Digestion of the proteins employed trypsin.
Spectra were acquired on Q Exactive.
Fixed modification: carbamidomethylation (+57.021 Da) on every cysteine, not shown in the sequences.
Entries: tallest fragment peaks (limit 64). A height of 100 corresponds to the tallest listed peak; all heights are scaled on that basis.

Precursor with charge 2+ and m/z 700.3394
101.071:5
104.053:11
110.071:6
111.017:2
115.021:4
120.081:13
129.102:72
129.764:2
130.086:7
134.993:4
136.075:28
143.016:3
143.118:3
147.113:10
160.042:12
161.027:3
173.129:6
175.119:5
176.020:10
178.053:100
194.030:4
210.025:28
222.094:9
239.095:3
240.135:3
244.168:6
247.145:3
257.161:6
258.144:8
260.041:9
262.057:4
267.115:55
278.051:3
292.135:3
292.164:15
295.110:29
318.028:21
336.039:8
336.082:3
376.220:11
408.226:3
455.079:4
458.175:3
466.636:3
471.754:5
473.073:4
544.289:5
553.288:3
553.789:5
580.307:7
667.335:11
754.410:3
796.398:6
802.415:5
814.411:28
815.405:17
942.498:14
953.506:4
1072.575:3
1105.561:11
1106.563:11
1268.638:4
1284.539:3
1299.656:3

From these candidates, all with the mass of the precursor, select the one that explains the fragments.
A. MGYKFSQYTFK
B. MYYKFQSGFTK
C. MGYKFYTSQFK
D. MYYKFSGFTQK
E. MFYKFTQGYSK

It's D: MYYKFSGFTQK. Looking at matched b and y ions, we get 2 for A, 10 for B, 2 for C, 12 for D and 2 for E.

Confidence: 99%
Assignments:
* 129.10 = y1-18
* 267.12 = a2
* 295.11 = b2
* 136.08 = imm Y
* 814.41 = y7
* 942.50 = y8
* 120.08 = imm F
* 1106.56 = y9 13C
* 667.34 = y6
* 1105.56 = y9
* 376.22 = y3
* 104.05 = imm M
* 147.11 = y1
* 258.14 = y2-17
* 580.31 = y5
* 130.09 = y1-17
* 257.16 = y2-18
* 796.40 = y7-18
* 471.75 = y8^2
* 544.29 = y9-18^2
* 101.07 = imm Q
* 1268.64 = y10
* 458.18 = b3
* 553.29 = y9^2